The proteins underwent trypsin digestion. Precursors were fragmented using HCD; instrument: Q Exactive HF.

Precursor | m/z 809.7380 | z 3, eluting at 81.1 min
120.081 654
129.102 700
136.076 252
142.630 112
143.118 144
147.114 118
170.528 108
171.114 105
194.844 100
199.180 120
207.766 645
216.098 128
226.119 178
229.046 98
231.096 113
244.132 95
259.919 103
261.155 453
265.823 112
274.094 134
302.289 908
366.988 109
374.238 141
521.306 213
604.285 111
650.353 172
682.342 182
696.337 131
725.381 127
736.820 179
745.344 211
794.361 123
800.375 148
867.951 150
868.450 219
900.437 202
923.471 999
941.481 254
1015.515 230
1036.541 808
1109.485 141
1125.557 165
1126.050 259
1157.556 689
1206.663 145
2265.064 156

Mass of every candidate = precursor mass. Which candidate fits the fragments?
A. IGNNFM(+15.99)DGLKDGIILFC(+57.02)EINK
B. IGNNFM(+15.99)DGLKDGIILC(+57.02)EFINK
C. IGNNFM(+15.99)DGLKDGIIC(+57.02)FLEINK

Result: B, IGNNFM(+15.99)DGLKDGIILC(+57.02)EFINK. In terms of matched b and y ions, the counts are 12 for A, 14 for B and 12 for C.

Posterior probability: 99%
Assignments: {"147.114": "y1", "261.155": "y2", "374.238": "y3", "521.306": "y4", "650.353": "y5", "923.471": "y7", "1036.541": "y8", "1206.663": "y10", "725.381": "y12^2+", "867.951": "y15^2+", "941.481": "y16^2+", "1157.556": "y20^2+", "171.114": "b2", "696.337": "b13^2+", "129.102": "y1-H2O", "244.132": "y2-NH3", "143.118": "a2", "120.081": "immonium F", "868.450": "y15^2+ isotope"}